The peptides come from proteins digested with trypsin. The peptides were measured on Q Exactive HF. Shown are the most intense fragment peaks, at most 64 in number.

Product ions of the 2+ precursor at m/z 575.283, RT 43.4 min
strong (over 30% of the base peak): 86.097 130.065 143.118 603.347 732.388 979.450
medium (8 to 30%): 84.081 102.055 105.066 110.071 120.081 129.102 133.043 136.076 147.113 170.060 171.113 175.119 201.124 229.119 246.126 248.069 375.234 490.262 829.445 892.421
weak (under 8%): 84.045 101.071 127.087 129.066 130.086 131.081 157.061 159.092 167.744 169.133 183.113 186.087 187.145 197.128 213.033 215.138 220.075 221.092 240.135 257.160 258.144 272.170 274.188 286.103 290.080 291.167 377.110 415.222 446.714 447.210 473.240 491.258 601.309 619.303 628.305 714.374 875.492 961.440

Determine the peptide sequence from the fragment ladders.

The precursor ion (m/z 575.283, charge 2+) has a neutral mass of 1148.551 Da.

y series from the C-terminal end, starting value H2O + H+ (19.018):
y1 175.119: +156.101 = R
y2 274.188: +99.069 = V
y3 375.234: +101.046 = T
y4 490.262: +115.028 = D
y5 603.347: +113.085 = L/I
y6 732.388: +129.041 = E
y7 892.421: +160.033 = C(+57.02)
y8 979.450: +87.029 = S
Remaining mass between the last y ion and MH+: 170.11 = perhaps A + V, or G + L/I (order unknown)

With a proton (1.007) as the starting point, the b ladder from the N-terminus reads:
b2 171.113: +170.106 = perhaps A + V, or G + L/I (order unknown)
b3 258.144: +87.031 = S

What the steps support is <170.106>SC(cam)ELDTVR; they leave the rest open. Each L may be isoleucine.

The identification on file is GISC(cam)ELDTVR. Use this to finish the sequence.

GI accounts for the 170.106 gap (calc. 170.106).
Calculated mass 1148.550 Da; observed 1148.551 Da.

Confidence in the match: confident, 99%
Fragment annotation: 175.119 is y1, 274.188 is y2, 375.234 is y3, 490.262 is y4, 603.347 is y5, 732.388 is y6, 892.421 is y7, 446.714 is y7^2, 979.450 is y8, 171.113 is b2, 258.144 is b3, 257.160 is y2-NH3, 473.240 is y4-NH3, 714.374 is y6-H2O, 961.440 is y8-H2O, 240.135 is b3-H2O, 143.118 is a2, 183.113 is int(IS-H2O), 201.124 is int(IS), 220.075 is int(SC(cam)-CO), 229.119 is int(LD), 248.069 is int(SC(cam)), 290.080 is int(C(cam)E), 377.110 is int(SC(cam)E), 84.045 is Imm-E-H2O, 86.097 is Imm-L/I, 102.055 is Imm-E, 133.043 is Imm-C(cam)